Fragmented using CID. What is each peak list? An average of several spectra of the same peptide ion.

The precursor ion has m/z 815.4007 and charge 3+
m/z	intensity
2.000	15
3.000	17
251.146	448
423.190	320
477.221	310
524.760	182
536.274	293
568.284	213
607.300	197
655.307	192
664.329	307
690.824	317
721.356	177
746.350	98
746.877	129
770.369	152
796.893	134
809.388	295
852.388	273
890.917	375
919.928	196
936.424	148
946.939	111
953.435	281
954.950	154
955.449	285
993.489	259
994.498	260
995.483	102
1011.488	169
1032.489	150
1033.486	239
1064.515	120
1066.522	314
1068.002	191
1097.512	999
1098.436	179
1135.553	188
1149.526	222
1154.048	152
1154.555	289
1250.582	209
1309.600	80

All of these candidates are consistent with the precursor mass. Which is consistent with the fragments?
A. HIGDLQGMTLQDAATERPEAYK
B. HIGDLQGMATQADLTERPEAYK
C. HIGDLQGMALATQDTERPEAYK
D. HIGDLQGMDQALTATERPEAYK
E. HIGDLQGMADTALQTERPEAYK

A, which is HIGDLQGMTLQDAATERPEAYK. b and y ions with a match: 28 for A, 17 for B, 17 for C, 19 for D and 17 for E.

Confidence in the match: 99%
Fragment annotation: b2 at 251.146 | b4 at 423.190 | b9++ at 477.221 | b10-H2O++ at 524.760 | b5 at 536.274 | y10++ at 568.284 | y5 at 607.300 | b12++ at 655.307 | b6 at 664.329 | b13++ at 690.824 | b7 at 721.356 | y13++ at 746.350 | y14++ at 796.893 | prec-H2O+++ at 809.388 | b8 at 852.388 | y16++ at 890.917 | b9-NH3 at 936.424 | b9 at 953.435 | y17++ at 954.950 | y17++ iso1 at 955.449 | y8 at 993.489 | y8 iso1 at 994.498 | y18++ at 1011.488 | b19++ at 1032.489 | y9 at 1064.515 | b10 at 1066.522 | b20++ at 1068.002 | y20++ at 1097.512 | y10 at 1135.553 | b21++ at 1149.526 | y21++ at 1154.048 | y21++ iso1 at 1154.555 | y11 at 1250.582 | b12 at 1309.600